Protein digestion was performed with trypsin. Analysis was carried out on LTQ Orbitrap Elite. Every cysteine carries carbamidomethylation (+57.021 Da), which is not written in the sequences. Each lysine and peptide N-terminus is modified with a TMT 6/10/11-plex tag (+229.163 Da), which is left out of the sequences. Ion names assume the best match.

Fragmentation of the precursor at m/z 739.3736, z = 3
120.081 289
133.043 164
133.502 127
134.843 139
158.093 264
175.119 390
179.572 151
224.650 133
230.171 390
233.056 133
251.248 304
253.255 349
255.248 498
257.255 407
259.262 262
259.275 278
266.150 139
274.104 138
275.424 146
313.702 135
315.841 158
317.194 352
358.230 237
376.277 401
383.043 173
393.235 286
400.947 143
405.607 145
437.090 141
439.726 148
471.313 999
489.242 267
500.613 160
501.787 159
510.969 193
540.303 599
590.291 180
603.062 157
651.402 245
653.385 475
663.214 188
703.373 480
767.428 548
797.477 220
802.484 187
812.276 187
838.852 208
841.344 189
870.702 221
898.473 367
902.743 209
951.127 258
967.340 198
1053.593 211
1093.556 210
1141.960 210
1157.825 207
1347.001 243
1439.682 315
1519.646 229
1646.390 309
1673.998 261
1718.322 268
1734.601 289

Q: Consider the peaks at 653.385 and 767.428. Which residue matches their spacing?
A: The difference is 114.043, which corresponds to asparagine (N), residue mass 114.043.

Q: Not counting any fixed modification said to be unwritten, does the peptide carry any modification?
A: None.

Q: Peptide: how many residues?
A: Peptide length = 17 residues.

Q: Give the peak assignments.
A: imm F 120.081, imm C(cam) 133.043, y1-NH3 158.093, y1 175.119, whole tag 230.171, int. TGD 274.104, y3 317.194, b1 393.235, y5 489.242, b2 540.303, y6 590.291, b3 653.385, y7 703.373, b4 767.428, b5 898.473

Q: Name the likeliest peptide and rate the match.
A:
1. YFINMCNDLLLTGDAAR (0.99)

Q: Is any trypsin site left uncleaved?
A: Zero missed sites.

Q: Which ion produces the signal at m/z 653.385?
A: Ion b3 is the peak at m/z 653.385: the first 3 residues (YFI), charge 1+.

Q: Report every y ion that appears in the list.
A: y1, y3, y5, y6 and y7.

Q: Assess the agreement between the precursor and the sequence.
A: The theoretical value, m/z 739.3729, yields a relative error of +1.0 ppm.